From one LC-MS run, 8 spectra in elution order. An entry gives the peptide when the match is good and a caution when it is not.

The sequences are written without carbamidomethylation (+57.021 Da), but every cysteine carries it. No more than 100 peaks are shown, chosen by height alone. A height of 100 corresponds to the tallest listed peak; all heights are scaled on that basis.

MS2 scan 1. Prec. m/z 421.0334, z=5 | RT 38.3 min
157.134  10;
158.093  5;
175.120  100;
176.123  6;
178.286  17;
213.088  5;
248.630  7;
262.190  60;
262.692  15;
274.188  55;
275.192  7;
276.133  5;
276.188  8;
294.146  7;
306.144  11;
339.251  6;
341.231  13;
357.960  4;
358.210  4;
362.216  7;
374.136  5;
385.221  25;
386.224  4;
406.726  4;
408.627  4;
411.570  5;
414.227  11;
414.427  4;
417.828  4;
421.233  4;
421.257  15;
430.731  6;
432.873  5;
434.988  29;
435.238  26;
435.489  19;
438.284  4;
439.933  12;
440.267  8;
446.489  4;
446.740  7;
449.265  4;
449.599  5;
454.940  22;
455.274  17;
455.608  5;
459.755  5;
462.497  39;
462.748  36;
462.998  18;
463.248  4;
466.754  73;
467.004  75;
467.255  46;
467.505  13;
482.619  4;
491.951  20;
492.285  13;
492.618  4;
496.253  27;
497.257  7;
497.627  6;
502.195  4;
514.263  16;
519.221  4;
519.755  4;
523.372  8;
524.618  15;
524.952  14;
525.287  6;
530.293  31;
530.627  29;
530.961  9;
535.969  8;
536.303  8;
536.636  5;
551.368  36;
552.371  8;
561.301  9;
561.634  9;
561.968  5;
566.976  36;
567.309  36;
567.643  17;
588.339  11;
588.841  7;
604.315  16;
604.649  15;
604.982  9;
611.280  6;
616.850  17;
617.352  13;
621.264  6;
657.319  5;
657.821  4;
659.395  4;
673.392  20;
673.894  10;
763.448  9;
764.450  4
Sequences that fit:
1. ALRPLPDKFHGLQDQE(-h2o)VR | 75%
2. ALRPLPDKFHGLQD(-h2o)QEVR | 10%
From protein: Lysine--tRNA ligase, heat inducible (lysU, P0A8N6); Measured neutral mass: 2100.131 Da
Peak assignments (top candidate): 157.134 (a2), 158.093 (y1-NH3), 175.120 (y1), 176.123 (y1 13C), 248.630 (y4-NH3++), 274.188 (y2), 275.192 (y2 13C), 276.188 (b5++), 306.144 (y5-NH3++), 341.231 (b3), 385.221 (y3), 386.224 (y3 13C), 411.570 (b11+++), 438.284 (b4), 449.265 (b12+++), 449.599 (b12+++ 13C), 491.951 (b13+++), 492.285 (b13+++ 13C), 492.618 (b13+++ 13C2), 496.253 (y4-NH3), 497.257 (y4-NH3 13C), 523.372 (a5), 530.293 (b14+++), 530.627 (b14+++ 13C), 530.961 (b14+++ 13C2), 551.368 (b5), 552.371 (b5 13C), 588.339 (b10++), 588.841 (b10++ 13C), 611.280 (y5-NH3), 616.850 (b11++), 617.352 (b11++ 13C), 673.392 (b12++), 673.894 (b12++ 13C), 763.448 (b7), 764.450 (b7 13C)

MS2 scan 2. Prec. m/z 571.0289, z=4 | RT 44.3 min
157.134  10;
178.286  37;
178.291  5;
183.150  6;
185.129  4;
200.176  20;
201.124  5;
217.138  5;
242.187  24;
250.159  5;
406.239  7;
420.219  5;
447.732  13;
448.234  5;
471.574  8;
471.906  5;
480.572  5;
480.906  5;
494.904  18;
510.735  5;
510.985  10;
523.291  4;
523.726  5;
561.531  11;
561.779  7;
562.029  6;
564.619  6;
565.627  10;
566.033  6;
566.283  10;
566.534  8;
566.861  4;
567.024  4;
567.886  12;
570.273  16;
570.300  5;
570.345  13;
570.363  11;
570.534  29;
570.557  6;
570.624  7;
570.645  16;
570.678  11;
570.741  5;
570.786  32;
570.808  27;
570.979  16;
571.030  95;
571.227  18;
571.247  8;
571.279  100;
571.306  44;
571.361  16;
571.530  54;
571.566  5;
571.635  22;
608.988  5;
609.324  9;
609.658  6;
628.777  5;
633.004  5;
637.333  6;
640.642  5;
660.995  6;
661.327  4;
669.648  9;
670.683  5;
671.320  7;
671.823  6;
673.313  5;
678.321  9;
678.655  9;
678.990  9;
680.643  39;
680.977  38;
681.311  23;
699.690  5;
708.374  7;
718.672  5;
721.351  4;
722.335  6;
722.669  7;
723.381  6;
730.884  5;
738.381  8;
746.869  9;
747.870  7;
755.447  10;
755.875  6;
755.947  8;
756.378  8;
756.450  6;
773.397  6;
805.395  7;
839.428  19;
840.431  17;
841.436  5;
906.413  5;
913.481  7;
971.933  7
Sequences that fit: unknown
Measured neutral mass: 2280.086 Da

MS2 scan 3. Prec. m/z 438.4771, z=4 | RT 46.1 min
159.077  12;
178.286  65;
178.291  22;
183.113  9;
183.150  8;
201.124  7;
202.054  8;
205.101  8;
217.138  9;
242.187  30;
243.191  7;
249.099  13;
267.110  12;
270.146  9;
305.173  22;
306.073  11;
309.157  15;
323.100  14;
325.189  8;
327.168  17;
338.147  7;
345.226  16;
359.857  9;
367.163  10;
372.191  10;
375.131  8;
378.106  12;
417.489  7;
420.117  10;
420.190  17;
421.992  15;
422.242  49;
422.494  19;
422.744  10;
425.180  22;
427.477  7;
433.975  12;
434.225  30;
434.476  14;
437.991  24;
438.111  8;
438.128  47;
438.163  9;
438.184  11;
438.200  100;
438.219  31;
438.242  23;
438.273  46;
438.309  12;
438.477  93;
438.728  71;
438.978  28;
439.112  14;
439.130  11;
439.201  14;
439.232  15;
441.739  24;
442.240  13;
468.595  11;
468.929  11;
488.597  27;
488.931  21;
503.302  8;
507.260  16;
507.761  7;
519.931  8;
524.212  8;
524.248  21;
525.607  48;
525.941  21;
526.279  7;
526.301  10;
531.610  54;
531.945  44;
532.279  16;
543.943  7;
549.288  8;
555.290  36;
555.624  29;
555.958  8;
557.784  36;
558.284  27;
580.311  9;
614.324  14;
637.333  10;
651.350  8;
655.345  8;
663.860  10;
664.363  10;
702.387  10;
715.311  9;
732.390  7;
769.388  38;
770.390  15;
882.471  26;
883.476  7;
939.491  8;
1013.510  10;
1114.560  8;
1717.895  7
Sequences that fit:
1. SAEHVLTMLNEHE(me)VK | 80%
Measured neutral mass: 1749.879 Da
Peak assignments: 159.077 (b2), 338.147 (int. AEH), 372.191 (y9+++), 425.180 (b4), 433.975 (prec-H2O++++), 438.477 (prec++++), 438.728 (prec++++ 13C), 438.978 (prec++++ 13C2), 441.739 (y7++), 442.240 (y7++ 13C), 488.597 (y12+++), 488.931 (y12+++ 13C), 507.260 (y8++), 507.761 (y8++ 13C), 524.212 (int. NEHE(me)), 524.248 (b5), 526.301 (y4), 531.610 (y13+++), 531.945 (y13+++ 13C), 532.279 (y13+++ 13C2), 555.290 (y14+++), 555.624 (y14+++ 13C), 555.958 (y14+++ 13C2), 557.784 (y9++), 558.284 (y9++ 13C), 614.324 (y10++), 637.333 (b6), 655.345 (y5), 663.860 (y11++), 664.363 (y11++ 13C), 732.390 (y12++), 769.388 (y6), 770.390 (y6 13C), 882.471 (y7), 883.476 (y7 13C), 1013.510 (y8), 1114.560 (y9)

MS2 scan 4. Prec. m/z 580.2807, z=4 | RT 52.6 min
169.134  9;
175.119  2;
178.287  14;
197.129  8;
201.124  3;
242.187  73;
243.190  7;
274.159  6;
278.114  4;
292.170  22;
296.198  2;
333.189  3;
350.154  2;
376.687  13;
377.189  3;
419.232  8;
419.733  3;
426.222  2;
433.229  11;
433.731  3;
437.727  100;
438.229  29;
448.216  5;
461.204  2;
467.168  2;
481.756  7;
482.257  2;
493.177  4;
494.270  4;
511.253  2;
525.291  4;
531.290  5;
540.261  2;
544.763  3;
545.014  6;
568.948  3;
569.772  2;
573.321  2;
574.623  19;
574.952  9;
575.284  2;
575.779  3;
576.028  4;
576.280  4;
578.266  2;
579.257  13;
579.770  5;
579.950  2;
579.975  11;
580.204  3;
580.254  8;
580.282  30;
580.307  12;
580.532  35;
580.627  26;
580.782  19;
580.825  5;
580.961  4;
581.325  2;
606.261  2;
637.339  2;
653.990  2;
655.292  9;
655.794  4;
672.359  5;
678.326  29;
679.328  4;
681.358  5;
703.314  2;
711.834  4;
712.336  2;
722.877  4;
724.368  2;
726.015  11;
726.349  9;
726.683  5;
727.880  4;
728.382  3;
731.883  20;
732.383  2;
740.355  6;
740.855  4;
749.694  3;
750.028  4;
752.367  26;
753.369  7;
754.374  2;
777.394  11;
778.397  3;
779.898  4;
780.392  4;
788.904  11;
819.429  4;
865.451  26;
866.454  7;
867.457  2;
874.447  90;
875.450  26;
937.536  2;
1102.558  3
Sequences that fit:
1. AAS(-h2o)EAVKDAALSCDQFFVNHR | 15%
2. AASE(-h2o)AVKDAALSCDQFFVNHR | 15%
3. AASEAVKD(-h2o)AALSCDQFFVNHR | 10%
Measured neutral mass: 2317.094 Da
Peak assignments (top candidate): 175.119 (y1), 426.222 (y3), 511.253 (b6), 525.291 (y4), 544.763 (y19++++), 545.014 (y19++++ 13C), 575.779 (prec-H2O++++), 576.028 (prec-NH3++++), 576.280 (prec-NH3++++ 13C), 580.282 (prec++++), 580.532 (prec++++ 13C), 580.782 (prec++++ 13C2), 655.292 (y10++), 655.794 (y10++ 13C), 672.359 (y5), 711.834 (y11++), 712.336 (y11++ 13C), 726.015 (y19+++), 726.349 (y19+++ 13C), 726.683 (y19+++ 13C2), 749.694 (y20+++), 750.028 (y20+++ 13C), 819.429 (y6)

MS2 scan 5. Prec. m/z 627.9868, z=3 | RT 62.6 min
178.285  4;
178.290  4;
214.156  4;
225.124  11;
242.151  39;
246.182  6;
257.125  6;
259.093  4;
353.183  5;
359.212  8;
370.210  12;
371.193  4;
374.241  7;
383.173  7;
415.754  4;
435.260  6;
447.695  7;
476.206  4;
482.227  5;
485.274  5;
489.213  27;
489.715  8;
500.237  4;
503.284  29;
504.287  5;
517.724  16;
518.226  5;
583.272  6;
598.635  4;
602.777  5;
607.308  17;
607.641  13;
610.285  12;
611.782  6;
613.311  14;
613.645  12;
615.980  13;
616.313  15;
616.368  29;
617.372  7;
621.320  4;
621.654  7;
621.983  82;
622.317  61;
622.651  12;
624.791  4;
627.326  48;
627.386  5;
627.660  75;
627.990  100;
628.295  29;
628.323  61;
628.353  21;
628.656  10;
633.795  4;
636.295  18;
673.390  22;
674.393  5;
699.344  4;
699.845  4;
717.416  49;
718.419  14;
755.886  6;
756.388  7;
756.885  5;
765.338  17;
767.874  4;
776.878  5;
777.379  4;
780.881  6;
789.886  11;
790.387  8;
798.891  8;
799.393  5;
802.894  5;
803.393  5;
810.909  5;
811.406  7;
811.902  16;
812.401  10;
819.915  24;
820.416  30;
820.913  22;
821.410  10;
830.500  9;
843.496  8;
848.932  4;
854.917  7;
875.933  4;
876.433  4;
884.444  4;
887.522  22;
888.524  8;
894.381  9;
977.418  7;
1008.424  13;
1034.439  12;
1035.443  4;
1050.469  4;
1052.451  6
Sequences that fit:
1. LQQIEEETGLTIEQVK and an aluminium ion in place of three protons (+23.958 Da), position not fixed by the fragments | 90%
From protein: RNA polymerase sigma factor RpoD (rpoD, P00579); Measured neutral mass: 1880.939 Da
Peak assignments: 214.156 (a2), 225.124 (b2-NH3), 242.151 (b2), 246.182 (y2), 257.125 (int. QQ), 259.093 (int. EE), 353.183 (b3-NH3), 359.212 (y6++), 370.210 (b3), 371.193 (int. IEQ), 374.241 (y3), 415.754 (y7++), 435.260 (y8-H2O++), 485.274 (y4-H2O), 503.284 (y4), 504.287 (y4 13C), 616.368 (y5), 617.372 (y5 13C), 621.983 (prec-H2O+++), 622.317 (prec-H2O+++ 13C), 622.651 (prec-H2O+++ 13C2), 627.990 (prec+++), 628.323 (prec+++ 13C), 628.656 (prec+++ 13C2), 636.295 (b5), 717.416 (y6), 718.419 (y6 13C), 765.338 (b6), 811.902 (y14-H2O++), 812.401 (y14-H2O++ 13C), 830.500 (y7), 875.933 (y15-H2O++), 876.433 (y15-H2O++ 13C), 887.522 (y8), 888.524 (y8 13C), 894.381 (b7), 977.418 (b8-H2O), 1034.439 (b9-H2O), 1035.443 (b9-H2O 13C), 1052.451 (b9)

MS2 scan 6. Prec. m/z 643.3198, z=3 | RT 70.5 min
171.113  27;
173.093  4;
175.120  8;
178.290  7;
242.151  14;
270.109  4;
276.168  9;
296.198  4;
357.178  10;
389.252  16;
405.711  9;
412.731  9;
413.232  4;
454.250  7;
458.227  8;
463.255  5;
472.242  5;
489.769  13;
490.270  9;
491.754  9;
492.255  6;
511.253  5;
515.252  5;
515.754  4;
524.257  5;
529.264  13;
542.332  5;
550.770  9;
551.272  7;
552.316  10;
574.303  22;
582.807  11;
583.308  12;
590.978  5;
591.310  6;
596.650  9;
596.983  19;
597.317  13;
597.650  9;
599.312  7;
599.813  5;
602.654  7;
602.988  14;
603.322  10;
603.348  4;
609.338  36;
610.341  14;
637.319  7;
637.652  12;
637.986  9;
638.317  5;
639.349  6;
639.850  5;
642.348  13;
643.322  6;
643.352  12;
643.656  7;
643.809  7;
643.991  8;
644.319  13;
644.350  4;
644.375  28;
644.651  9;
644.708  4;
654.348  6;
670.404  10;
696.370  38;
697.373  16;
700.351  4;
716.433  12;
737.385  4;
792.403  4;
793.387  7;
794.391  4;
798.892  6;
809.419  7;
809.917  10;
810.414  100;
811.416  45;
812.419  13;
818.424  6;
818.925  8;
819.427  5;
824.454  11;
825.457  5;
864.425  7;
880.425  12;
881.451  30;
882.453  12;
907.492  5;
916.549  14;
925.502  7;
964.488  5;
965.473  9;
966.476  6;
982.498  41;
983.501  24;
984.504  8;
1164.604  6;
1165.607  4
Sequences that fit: unassigned
Measured neutral mass: 1926.938 Da

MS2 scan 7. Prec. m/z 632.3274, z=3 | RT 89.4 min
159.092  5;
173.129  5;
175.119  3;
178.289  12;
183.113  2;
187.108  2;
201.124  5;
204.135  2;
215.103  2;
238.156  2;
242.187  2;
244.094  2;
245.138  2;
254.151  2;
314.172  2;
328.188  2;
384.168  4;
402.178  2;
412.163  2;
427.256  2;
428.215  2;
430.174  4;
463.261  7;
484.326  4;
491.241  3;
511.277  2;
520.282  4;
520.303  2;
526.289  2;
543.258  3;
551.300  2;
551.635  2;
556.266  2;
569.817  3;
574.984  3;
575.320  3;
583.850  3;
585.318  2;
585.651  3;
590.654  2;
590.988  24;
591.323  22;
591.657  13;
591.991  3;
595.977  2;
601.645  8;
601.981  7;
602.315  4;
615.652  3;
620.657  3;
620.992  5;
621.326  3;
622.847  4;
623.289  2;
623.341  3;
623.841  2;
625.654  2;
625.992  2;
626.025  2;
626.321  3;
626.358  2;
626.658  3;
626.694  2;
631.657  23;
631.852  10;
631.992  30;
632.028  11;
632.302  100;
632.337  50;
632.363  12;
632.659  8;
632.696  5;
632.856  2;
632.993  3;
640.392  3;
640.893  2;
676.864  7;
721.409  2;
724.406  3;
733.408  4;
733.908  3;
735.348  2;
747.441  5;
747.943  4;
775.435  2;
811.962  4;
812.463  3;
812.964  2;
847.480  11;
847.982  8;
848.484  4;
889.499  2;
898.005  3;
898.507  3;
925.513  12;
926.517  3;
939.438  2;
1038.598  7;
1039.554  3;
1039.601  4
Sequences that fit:
1. GDAWIDVVNPAT(-h2o)EAVISR | 50%
2. GDAWIDVVNPATE(-h2o)AVISR | 30%
Measured neutral mass: 1893.960 Da
Peak assignments (top candidate): 159.092 (imm W), 175.119 (y1), 244.094 (b3), 314.172 (int. DVV), 328.188 (int. IDV), 402.178 (a4), 412.163 (b4-H2O), 427.256 (int. IDVV), 428.215 (int. DVVN), 430.174 (b4), 463.261 (y9++), 511.277 (y10-H2O++), 520.282 (y10++), 543.258 (b5), 551.300 (y15+++), 551.635 (y15+++ 13C), 569.817 (y11++), 626.321 (prec-H2O+++), 626.658 (prec-H2O+++ 13C), 676.864 (y13++), 724.406 (y14-H2O++), 733.408 (y14++), 733.908 (y14++ 13C), 925.513 (y9), 926.517 (y9 13C), 1039.554 (y10)

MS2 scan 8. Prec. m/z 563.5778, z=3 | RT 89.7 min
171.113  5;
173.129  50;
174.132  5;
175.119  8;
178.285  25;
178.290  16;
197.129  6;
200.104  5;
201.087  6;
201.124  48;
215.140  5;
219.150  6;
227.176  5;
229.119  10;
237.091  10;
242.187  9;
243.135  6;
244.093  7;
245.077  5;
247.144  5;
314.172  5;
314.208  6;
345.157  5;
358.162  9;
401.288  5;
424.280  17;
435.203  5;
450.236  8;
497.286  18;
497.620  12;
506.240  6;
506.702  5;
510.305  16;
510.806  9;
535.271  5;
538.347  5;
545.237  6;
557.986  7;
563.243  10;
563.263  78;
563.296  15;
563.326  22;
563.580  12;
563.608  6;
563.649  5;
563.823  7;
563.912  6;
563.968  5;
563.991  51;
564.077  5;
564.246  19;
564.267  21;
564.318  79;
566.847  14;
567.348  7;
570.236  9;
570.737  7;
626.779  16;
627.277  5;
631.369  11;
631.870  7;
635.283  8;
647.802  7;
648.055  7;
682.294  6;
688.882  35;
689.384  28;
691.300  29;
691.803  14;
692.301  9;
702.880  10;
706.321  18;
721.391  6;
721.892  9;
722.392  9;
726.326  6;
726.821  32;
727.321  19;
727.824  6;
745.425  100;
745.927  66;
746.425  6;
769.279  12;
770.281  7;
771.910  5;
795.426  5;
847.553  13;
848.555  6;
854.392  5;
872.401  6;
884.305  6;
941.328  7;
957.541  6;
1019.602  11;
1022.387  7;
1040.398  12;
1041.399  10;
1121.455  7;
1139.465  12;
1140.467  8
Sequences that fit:
1. LDQMEQDGVVLEAMS and an aluminium ion in place of three protons (+23.958 Da), position not fixed by the fragments | 40%
Measured neutral mass: 1687.712 Da
Peak assignments: 201.124 (a2), 229.119 (b2), 237.091 (y2), 769.279 (b6), 770.281 (b6 13C), 884.305 (b7), 941.328 (b8), 1022.387 (b9-H2O), 1040.398 (b9), 1041.399 (b9 13C), 1121.455 (b10-H2O), 1139.465 (b10), 1140.467 (b10 13C)

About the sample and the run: The biological source of the sample is Escherichia coli. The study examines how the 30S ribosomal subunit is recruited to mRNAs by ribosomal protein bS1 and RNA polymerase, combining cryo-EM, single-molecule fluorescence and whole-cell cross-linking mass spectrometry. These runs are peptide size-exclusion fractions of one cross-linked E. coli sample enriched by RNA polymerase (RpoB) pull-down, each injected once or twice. Proteolytic enzyme: trypsin. Setup: Orbitrap Fusion Lumos, HCD.